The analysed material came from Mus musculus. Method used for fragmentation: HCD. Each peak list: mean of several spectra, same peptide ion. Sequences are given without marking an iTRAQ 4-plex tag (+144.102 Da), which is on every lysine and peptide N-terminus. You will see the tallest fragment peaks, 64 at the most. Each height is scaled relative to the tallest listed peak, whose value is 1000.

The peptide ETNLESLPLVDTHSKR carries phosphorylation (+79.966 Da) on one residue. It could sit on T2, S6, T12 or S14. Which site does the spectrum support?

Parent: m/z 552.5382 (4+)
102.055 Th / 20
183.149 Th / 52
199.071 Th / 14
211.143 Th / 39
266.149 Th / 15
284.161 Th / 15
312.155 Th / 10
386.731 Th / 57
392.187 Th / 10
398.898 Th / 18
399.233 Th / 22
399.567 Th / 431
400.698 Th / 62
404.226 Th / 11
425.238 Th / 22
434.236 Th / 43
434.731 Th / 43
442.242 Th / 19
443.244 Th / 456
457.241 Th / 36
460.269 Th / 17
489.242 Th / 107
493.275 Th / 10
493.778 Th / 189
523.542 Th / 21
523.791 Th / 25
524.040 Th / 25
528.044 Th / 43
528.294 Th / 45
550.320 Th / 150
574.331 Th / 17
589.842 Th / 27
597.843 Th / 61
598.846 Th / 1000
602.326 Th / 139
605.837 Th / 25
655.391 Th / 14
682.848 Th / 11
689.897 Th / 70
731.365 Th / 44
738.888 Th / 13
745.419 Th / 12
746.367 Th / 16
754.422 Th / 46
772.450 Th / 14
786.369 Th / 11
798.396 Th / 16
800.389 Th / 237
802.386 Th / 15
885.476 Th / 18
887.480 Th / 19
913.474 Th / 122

S6 bears the modification, and the peptide is ETNLES(+79.97)LPLVDTHSKR. A modification at S6 accounts for b3 at 489.242, b4 at 602.326 and b5 at 731.365, whereas one at T2 does not. S6 accounts for y9+++ at 399.567, y7++ at 493.778 and y9++ at 598.846, which T12 cannot do. When tested against y9+++ at 399.567, y7++ at 493.778 and y9++ at 598.846, the placement at S6 holds and the placement at S14 does not.

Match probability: 99%
Explained peaks: {"598.846": "y9++", "399.567": "y9+++", "800.389": "b6-H3PO4", "493.778": "y7++", "550.320": "y8++", "602.326": "b4", "913.474": "b7-H3PO4", "489.242": "b3", "689.897": "y11-H3PO4++", "386.731": "y5++", "183.149": "internal-LP-CO", "528.294": "precursor-H3PO4++++ M+1", "731.365": "b5", "528.044": "precursor-H3PO4++++", "211.143": "internal-LP", "589.842": "y9-H2O++", "425.238": "internal-PLVD", "102.055": "immonium E", "887.480": "y6", "574.331": "a4", "772.450": "y5", "655.391": "y10++", "738.888": "y11++"}